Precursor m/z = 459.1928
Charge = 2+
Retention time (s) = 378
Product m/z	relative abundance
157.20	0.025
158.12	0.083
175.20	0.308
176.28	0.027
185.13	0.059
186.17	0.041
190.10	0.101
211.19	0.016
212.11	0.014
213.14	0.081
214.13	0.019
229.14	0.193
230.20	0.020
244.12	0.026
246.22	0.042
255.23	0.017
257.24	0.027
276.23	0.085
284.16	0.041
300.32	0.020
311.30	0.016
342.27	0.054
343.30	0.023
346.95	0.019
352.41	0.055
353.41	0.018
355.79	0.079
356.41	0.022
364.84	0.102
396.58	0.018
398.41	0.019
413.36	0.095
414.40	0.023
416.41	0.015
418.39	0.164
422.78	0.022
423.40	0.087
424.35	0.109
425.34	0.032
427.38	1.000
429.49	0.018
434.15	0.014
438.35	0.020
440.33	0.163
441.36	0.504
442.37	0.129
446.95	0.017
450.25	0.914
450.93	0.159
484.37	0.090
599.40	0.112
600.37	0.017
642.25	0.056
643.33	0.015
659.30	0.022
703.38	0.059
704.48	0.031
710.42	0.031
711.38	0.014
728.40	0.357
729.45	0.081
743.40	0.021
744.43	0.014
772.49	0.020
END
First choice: (ac)-M(ox)EDAHTR - confident
Molecular formula: C35H56N12O15S
Calculated monoisotopic mass: 916.3709 Da
Backbone bonds with an ion: 6 of 6
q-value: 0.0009
Neutral mass: 916.371 Da
Fragment assignments: y1-H2O 157.20; y1-NH3 158.12; y1 175.20; b1 190.10; y2 276.23; y5²⁺ 300.32; y6²⁺ 364.84; y3 413.36; y3 isotope 414.40; prec-H2O²⁺ 450.25; y4 484.37; y5 599.40; y5 isotope 600.37; b5 642.25; b5 isotope 643.33; y6-H2O 710.42; y6 728.40; y6 isotope 729.45; b6 743.40

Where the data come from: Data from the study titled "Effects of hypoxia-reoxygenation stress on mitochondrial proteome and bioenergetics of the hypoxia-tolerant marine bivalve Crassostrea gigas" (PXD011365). Source species: Magallana gigas. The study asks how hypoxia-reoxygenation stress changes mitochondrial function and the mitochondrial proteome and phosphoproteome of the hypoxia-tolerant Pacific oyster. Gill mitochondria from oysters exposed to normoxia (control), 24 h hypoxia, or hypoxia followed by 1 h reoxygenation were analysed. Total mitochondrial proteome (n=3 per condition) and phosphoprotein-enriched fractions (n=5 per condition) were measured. Experimental condition: material: gill mitochondria. The enzyme used for digestion was trypsin. The experiment used CID for fragmentation. Fragment masses are of low resolution, good to about 0.5 m/z.